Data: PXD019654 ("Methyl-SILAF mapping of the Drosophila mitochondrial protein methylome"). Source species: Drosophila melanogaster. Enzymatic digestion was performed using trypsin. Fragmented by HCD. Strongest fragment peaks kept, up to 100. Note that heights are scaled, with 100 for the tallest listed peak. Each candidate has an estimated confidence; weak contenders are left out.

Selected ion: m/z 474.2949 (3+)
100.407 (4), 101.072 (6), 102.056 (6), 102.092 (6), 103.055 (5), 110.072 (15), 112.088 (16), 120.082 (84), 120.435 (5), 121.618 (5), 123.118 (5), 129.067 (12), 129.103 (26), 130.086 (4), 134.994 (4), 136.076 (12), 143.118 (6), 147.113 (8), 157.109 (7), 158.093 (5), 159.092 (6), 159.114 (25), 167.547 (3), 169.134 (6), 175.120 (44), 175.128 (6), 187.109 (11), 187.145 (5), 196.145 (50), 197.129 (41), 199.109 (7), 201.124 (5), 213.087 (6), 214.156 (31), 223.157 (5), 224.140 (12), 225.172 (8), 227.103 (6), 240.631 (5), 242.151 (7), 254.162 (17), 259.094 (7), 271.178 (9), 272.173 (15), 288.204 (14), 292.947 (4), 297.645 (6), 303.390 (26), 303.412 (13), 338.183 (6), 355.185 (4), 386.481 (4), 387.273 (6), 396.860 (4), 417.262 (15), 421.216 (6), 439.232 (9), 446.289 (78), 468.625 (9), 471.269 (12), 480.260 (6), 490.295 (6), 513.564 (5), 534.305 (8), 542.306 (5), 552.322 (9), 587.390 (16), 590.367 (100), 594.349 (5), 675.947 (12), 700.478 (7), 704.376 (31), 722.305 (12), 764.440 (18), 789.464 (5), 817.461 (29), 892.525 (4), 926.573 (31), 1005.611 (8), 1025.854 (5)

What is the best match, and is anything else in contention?
1. QLPRPELISVIR [99%]

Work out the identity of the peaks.
101.072 (a1), 102.056 (imm. E), 112.088 (imm. R-NH3), 157.109 (y1-H2O), 158.093 (y1-NH3), 175.120 (y1), 214.156 (a2), 224.140 (b2-H2O), 242.151 (b2), 271.178 (y2-NH3), 288.204 (y2), 387.273 (y3), 480.260 (internal PRPE), 587.390 (y5), 590.367 (y10^2), 700.478 (y6), 704.376 (b6-NH3), 817.461 (b7-NH3), 926.573 (y8)

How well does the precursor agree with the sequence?
Calculated m/z: 474.2927; error: +4.7 ppm.

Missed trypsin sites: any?
None present.